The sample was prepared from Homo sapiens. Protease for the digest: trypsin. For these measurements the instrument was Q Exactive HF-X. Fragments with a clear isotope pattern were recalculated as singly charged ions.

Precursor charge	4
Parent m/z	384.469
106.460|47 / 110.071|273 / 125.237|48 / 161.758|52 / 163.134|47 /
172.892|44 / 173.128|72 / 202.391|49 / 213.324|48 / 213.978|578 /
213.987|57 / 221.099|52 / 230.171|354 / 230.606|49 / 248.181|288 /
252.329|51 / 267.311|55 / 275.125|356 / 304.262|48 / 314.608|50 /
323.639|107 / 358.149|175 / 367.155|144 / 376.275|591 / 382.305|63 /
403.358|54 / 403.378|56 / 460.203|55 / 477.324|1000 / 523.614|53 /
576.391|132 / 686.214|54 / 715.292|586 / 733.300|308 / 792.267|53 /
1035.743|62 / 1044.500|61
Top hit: HHGQEGSILVTK[TMT6plex] (0.99)
Elemental formula: C64[13C]4H112N19[15N]O20; Theoretical neutral mass: 1533.8466 Da; Source protein: Mannose-1-phosphate guanylyltransferase catalytic subunit beta (GMPPB, Q9Y5P6); Precursor neutral mass: 1533.847 Da
Assigned peaks: [(110.071, "immonium H"), (230.171, "whole tag"), (230.606, "b4²⁺"), (275.125, "b2"), (323.639, "b6²⁺"), (358.149, "b7-H2O²⁺"), (367.155, "b7²⁺"), (376.275, "y1"), (460.203, "b4"), (477.324, "y2"), (576.391, "y3"), (715.292, "b7-H2O"), (733.300, "b7")]